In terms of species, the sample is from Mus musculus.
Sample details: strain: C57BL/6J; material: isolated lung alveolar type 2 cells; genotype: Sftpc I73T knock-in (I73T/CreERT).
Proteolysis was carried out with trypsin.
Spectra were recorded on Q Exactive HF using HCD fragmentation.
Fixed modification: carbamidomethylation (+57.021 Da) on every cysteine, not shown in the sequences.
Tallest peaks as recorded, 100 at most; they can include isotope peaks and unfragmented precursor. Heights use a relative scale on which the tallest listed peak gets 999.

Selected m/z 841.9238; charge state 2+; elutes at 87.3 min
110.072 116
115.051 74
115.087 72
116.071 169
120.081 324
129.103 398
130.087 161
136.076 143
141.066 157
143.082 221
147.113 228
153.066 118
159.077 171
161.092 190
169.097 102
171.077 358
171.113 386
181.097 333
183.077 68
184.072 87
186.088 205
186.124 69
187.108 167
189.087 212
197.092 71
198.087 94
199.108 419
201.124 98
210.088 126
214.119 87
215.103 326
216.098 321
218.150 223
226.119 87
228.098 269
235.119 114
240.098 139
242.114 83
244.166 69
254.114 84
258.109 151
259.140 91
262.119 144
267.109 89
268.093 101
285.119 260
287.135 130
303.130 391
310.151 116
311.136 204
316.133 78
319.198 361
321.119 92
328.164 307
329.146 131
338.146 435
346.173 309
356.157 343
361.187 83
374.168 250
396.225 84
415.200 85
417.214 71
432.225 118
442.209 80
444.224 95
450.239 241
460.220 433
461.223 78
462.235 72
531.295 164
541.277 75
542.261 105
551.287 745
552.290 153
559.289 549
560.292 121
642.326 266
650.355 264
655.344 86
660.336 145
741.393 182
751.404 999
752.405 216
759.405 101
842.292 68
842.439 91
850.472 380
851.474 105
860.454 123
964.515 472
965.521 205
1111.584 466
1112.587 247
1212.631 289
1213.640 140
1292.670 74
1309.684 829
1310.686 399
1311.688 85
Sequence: STGGAPTFNVTVTMTAK (prob. 0.99)
Mods: none; Calculated monoisotopic mass: 1681.8345 Da; Share of listed intensity explained: 73%; Organism: Mus musculus; Stretches of unproven order: S1-T2
Peak labels: 751.404 = y7; 1309.684 = y12; 551.287 = y5; 559.289 = int PTFNV; 964.515 = y9; 1111.584 = y10; 460.220 = int PTFN; 199.108 = int PT; 1310.686 = y12 isotope; 129.103 = y1-18; 303.130 = b4; 171.113 = int PT-28; 850.472 = y8; 319.198 = y3; 171.077 = b2-18; 356.157 = b5-18; 181.097 = int PT-18; 120.081 = immonium F; 216.098 = int TGG; 346.173 = a5; 1212.631 = y11; 228.098 = b3-18; 650.355 = y6; 285.119 = b4-18; 374.168 = b5; 1112.587 = y10 isotope; 450.239 = y4; 147.113 = y1; 218.150 = y2; 752.405 = y7 isotope; 189.087 = b2; 965.521 = y9 isotope; 186.088 = int GGA; 161.092 = a2; 159.077 = int TG; 130.087 = y1-17; 141.066 = int TG-18; 552.290 = y5 isotope; 660.336 = int PTFNVT; 262.119 = int FN; 1213.640 = y11 isotope; 287.135 = int TGGA; 560.292 = int PTFNV isotope; 432.225 = y4-18; 851.474 = y8 isotope; 169.097 = int AP; 201.124 = y2-17; 198.087 = int TGG-18; 214.119 = int NV; 226.119 = int GAP; 655.344 = y12(2+); 1311.688 = y12 2nd isotope; 361.187 = int FNV; 461.223 = int PTFN isotope; 115.051 = int GG; 462.235 = int TFNV; 417.214 = int APTF; 186.124 = int NV-28